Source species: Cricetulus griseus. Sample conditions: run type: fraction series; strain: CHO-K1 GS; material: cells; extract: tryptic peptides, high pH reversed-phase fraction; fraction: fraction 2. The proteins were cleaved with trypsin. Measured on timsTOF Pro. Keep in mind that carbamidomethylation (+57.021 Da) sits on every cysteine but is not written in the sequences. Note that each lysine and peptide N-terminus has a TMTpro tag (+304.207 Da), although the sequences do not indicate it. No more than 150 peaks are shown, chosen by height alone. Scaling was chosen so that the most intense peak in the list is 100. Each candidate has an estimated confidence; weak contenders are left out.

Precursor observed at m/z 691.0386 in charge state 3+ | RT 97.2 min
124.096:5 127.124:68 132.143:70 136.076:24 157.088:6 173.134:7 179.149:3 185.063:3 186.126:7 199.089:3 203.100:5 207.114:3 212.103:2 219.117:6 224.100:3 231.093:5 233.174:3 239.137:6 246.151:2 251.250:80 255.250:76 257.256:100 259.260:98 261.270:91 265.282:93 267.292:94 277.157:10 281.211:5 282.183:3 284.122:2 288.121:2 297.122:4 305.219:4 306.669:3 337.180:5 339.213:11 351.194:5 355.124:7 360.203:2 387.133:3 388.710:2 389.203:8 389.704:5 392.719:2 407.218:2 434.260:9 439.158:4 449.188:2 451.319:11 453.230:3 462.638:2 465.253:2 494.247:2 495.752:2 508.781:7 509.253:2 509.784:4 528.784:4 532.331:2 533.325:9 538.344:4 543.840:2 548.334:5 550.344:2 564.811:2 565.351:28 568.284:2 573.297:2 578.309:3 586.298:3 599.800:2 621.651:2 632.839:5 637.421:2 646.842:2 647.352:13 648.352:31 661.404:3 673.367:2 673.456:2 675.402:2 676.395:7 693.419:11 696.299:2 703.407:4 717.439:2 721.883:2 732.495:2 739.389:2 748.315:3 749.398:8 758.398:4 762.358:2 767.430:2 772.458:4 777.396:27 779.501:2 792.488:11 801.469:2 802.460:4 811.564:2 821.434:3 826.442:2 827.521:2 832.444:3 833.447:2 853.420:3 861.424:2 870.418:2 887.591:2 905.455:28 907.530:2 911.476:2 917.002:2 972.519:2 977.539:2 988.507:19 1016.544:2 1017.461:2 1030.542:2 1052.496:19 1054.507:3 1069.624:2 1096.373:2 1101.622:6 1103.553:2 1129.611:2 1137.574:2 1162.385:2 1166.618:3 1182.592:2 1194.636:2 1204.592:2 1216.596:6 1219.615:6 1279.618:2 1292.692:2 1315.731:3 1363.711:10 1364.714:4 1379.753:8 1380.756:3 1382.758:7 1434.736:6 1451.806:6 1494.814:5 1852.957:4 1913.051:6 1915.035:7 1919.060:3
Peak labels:
m/z 132.14: reporter
m/z 127.12: reporter
m/z 648.35: b3
m/z 905.46: b5
m/z 777.40: b4
m/z 1052.50: b6
m/z 792.49: y4
m/z 451.32: y1
m/z 693.42: y3
m/z 533.33: b2
m/z 434.26: b1
m/z 749.40: a4
m/z 676.40: y3-NH3
m/z 548.33: y2-NH3
m/z 1279.62: b8
Candidate peptides:
* EVDEQM(ox)LNVQNK | probable
Molecular formula: C75[13C]14H149N19[15N]4O30S | Calculated mass: 2070.0913 Da | Intensity explained: 22% | Bond coverage: 9 of 11 | Residues whose order the peaks leave open: L7-N8, Q10-N11